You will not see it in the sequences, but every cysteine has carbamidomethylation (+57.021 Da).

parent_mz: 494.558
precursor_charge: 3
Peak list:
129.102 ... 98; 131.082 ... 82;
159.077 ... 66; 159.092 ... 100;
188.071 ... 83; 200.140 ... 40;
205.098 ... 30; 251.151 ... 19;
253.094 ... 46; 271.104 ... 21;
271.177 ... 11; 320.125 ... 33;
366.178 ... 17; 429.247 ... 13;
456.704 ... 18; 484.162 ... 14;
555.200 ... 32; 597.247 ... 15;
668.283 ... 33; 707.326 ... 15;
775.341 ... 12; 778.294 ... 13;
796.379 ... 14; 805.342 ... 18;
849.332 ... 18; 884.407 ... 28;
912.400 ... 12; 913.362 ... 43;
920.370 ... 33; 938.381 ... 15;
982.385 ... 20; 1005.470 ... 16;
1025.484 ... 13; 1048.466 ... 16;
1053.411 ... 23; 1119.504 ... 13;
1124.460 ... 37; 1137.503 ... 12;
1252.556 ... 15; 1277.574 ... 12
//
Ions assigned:
mz,ion
205.098,y1
320.125,y2
707.326,y5
982.385,y7
1124.460,y9
1252.556,y10
159.077,b2
429.247,b5
775.341,b8
912.400,b9
456.704,b9++
1025.484,b10
1277.574,b12
131.082,a2
884.407,a9
200.140,int. AK
251.151,int. HI
253.094,int. DH
271.177,int. AAK
366.178,int. DHI
484.162,int. ACDH
159.092,immonium W
Top hit: SAAKAACDHIHDW, probability 0.99
Calculated monoisotopic mass: 1480.6517 Da | Intensity explained: 56% | Backbone bonds with an ion: 10 of 12 | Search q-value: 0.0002 | Protein's organism: Caenorhabditis elegans

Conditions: The sample originates from Caenorhabditis elegans. Sample conditions: strain: syp-4::ha(ie29); gfp::cosa-1(meIs8); genotype: HA-tagged SYP-4, GFP-tagged COSA-1; material: meiotic nuclei from germline; time: young adult (48 hours after L1); medium: peptone-enriched nematode growth medium with E. coli OP50; treatment: bait: anti-HA antibody (SYP-4::HA); extract: anti-HA immunoprecipitation, in-gel digestion. The proteins were cleaved with chymotrypsin.